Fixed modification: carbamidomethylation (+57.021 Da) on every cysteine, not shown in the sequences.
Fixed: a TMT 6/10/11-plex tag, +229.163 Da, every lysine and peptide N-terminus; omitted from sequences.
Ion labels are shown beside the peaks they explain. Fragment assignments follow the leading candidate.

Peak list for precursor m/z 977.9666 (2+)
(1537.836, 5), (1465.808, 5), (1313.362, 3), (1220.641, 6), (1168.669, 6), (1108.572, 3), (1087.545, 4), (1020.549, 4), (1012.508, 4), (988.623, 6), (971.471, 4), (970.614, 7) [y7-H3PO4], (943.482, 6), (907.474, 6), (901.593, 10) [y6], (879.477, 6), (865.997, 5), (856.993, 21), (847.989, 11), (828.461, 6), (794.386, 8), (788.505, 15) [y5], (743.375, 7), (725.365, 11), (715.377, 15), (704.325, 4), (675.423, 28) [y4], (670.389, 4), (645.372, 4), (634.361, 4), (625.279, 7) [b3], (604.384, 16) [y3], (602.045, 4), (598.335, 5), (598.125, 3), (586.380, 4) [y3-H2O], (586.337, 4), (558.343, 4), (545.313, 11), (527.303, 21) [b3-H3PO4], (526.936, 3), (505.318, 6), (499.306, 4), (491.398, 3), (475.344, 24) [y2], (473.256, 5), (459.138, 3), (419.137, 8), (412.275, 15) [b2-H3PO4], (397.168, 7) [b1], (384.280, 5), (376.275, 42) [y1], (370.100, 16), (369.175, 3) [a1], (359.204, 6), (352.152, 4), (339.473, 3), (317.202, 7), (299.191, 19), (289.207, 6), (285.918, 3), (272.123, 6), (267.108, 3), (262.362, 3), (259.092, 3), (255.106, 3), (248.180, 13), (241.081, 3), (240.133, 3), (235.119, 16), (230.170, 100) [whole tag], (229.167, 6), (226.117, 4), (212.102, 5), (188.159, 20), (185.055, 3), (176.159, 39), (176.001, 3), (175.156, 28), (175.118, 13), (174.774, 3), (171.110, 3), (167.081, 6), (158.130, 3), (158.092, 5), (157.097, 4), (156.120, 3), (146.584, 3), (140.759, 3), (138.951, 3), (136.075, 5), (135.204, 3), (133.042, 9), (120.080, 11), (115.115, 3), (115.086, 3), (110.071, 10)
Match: S(+79.97)LDM(+15.99)DS(+79.97)IIAEVK [confident, 99%]
PTMs: phosphorylation on S1, oxidation on M4 and phosphorylation on S6; Calculated mass: 1953.9177 Da; Mass error: +0.5 ppm; Matched intensity: 35%; Backbone bonds with an ion: 8 of 11; From protein: Keratin, type II cytoskeletal 8 (KRT8, P05787); Residues: 253-264; Protein's organism: Homo sapiens; Observed mass: 1953.919 Da; Order not fixed by the main ion series: L2-D3, M4-S6

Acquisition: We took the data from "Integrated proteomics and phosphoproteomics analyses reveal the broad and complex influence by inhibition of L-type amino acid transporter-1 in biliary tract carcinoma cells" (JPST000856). Organism(s): Homo sapiens. Experimental condition: strain: KKU-100; material: biliary tract cancer cells; extract: IMAC phosphopeptide enrichment. The sample was digested using trypsin. Spectrometer: Q Exactive.